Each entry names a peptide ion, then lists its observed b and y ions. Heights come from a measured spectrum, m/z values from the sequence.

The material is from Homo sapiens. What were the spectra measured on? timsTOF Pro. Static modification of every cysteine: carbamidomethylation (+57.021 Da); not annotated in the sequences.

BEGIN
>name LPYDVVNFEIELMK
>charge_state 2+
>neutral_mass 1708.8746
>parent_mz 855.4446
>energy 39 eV
m/e  RA  Annotation
489.234  38  b4+
588.303  80  b5+
633.364  43  y5+
687.371  34  b6+
762.407  77  y6+
909.475  58  y7+
948.483  66  b8+
1023.518  100  y8+
1077.525  28  b9+
1122.586  31  y9+
1221.655  39  y10+
1319.652  31  b11+
1336.682  40  y11+
END

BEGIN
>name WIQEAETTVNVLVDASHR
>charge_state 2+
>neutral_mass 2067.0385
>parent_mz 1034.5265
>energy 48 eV
m/e  RA  Annotation
300.171  51  b2+
399.210  67  y3+
428.229  100  b3+
470.247  79  y4+
585.274  43  y5+
684.342  64  y6+
757.352  74  b6+
797.426  71  y7+
858.399  57  b7+
896.495  37  y8+
959.447  31  b8+
1010.538  56  y9+
1058.515  30  b9+
1109.606  48  y10+
1271.627  62  b11+
1311.702  31  y12+
1440.744  60  y13+
1640.824  36  y15+
END

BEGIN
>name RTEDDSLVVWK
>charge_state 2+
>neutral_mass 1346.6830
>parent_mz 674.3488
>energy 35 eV
m/e  RA  Annotation
333.192  86  y2+
432.261  80  y3+
502.226  97  b4+
531.329  53  y4+
617.253  35  b5+
704.285  83  b6+
731.445  39  y6+
817.369  46  b7+
916.437  73  b8+
1015.505  100  b9+
1090.542  47  y9+
1201.585  81  b10+
END

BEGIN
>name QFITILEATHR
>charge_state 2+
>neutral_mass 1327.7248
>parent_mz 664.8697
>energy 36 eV
m/e  RA  Annotation
276.134  34  b2+
312.178  20  y2+
389.218  17  b3+
413.226  23  y3+
484.263  34  y4+
613.305  73  y5+
726.389  37  y6+
839.473  26  y7+
916.514  21  b8+
940.521  100  y8+
1053.605  26  y9+
1200.674  26  y10+
END

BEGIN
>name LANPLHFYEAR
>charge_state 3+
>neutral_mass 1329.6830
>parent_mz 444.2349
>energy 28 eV
m/e  RA  Annotation
375.199  34  y3+
411.698  100  y6++
509.308  32  b5+
516.767  45  y8++
538.262  23  y4+
573.788  21  y9++
609.307  36  y10++
685.330  53  y5+
822.389  58  y6+
935.473  21  y7+
1032.526  22  y8+
END

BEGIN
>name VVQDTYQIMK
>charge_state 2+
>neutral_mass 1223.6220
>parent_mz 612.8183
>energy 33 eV
m/e  RA  Annotation
391.237  65  y3+
442.230  50  b4+
519.296  56  y4+
682.359  54  y5+
706.341  40  b6+
783.407  56  y6+
834.399  69  b7+
898.434  51  y7+
947.483  17  b8+
1026.492  100  y8+
1078.524  60  b9+
END